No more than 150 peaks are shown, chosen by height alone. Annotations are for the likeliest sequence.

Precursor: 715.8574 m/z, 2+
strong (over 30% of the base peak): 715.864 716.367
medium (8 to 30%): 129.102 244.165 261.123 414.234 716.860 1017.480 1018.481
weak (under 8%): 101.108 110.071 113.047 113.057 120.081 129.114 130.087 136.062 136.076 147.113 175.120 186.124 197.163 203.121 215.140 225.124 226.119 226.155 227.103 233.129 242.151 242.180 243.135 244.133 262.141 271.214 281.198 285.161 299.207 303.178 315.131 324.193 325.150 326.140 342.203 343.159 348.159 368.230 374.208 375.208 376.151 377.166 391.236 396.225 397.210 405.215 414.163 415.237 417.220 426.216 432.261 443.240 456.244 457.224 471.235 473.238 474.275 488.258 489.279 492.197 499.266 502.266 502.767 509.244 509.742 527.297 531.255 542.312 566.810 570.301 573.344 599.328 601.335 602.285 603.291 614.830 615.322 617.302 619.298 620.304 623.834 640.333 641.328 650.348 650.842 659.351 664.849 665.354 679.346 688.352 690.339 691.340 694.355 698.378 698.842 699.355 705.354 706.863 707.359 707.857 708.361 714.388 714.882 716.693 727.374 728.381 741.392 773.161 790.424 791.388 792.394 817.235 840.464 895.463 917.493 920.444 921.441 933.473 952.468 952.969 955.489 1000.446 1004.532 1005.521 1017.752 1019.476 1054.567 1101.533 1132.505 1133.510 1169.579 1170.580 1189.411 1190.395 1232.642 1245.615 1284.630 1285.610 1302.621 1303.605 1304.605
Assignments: 175.12 -> y1 +R, 417.22 -> y4 +GAN, 488.26 -> y5 +A, 619.30 -> y6 +M, 690.34 -> y7 +A, 791.39 -> y8 +T, 1017.48 -> y10 +PE, 509.24 -> y10(2+), 1132.51 -> y11 +D, 1302.62 -> y13 +GI, 186.12 -> b2 +KG, 299.21 -> b3 +I, 414.23 -> b4 +D, 640.33 -> b6 +PE, 471.24 -> y5-NH3, 1000.45 -> y10-NH3, 281.20 -> b3-H2O, 396.23 -> b4-H2O, 397.21 -> b4-NH3, 101.11 -> a1, 271.21 -> a3, 706.86 -> precursor-H2O(2+), 129.11 -> immonium R, 415.24 -> b4 isotope, 509.74 -> y10(2+) isotope, 620.30 -> y6 isotope, 691.34 -> y7 isotope, 792.39 -> y8 isotope, 1018.48 -> y10 isotope, 1019.48 -> y10 2nd isotope, 1133.51 -> y11 isotope
Match: KGIDPETAMAGANR - 0.99
Modifications: none; Chemical formula: C58H99N19O21S; Theoretical neutral mass: 1429.6984 Da; Mass error: +1.3 ppm; Matched intensity: 22%; Backbone bonds with an ion: 10 of 13; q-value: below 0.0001; From protein: MazG family protein (Amuc_0571, B2UPD1); Organism: Akkermansia muciniphila; Residues whose order the peaks leave open: P5-E6, G11-N13

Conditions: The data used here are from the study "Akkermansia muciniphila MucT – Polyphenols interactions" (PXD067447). Source species: Akkermansia muciniphila ATCC BAA-835. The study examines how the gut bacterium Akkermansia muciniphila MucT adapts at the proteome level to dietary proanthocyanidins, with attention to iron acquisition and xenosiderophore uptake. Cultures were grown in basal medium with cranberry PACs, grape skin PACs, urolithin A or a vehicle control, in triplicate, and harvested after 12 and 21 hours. Conditions of this sample: strain: MucT (ATCC BAA-835); material: cells; medium: basal medium; treatment: vehicle control; time: 12 h. Enzymatic digestion was performed using trypsin. Run on Orbitrap Exploris 480, fragmented with HCD.